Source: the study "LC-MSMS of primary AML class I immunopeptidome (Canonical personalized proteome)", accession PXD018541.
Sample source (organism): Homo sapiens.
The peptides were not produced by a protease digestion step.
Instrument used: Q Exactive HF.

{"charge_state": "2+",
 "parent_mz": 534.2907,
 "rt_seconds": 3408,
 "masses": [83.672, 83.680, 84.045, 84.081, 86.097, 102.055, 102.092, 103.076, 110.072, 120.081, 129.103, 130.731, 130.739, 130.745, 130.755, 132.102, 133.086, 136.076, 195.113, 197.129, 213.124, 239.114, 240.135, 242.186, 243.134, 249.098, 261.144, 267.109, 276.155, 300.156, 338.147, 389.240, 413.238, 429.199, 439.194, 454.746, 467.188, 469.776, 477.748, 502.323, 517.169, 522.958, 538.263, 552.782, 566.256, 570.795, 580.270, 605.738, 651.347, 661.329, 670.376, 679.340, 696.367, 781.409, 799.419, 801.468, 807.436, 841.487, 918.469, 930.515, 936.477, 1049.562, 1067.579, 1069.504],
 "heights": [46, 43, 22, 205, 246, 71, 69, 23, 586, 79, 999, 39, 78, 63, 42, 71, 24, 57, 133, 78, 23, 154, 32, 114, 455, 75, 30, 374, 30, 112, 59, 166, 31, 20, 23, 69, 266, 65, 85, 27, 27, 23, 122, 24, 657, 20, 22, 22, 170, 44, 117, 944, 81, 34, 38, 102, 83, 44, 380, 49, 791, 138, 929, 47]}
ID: HLGEEIKEL (0.99)
Modified residues: none
Calculated monoisotopic mass: 1066.5659 Da
Bond coverage: 5 of 8
From protein: Coiled-coil domain-containing protein 149 (CCDC149, Q6ZUS6)
Taxon: Homo sapiens
Precursor neutral mass: 1066.567 Da
Peaks accounted for: 84.045 immonium E-H2O | 84.081 immonium K-NH3 | 86.097 immonium L/I | 102.055 immonium E | 110.072 immonium H | 132.102 y(1) | 242.186 int. IK | 243.134 y(2)-H2O | 261.144 y(2) | 300.156 int. LGE | 389.240 y(3) | 429.199 int. LGEE | 502.323 y(4) | 538.263 a(5) | 566.256 b(5) | 651.347 a(6) | 661.329 b(6)-H2O | 679.340 b(6) | 799.419 y(7)-H2O | 807.436 b(7) | 918.469 b(8)-H2O | 930.515 y(8) | 936.477 b(8) | 1067.579 precursor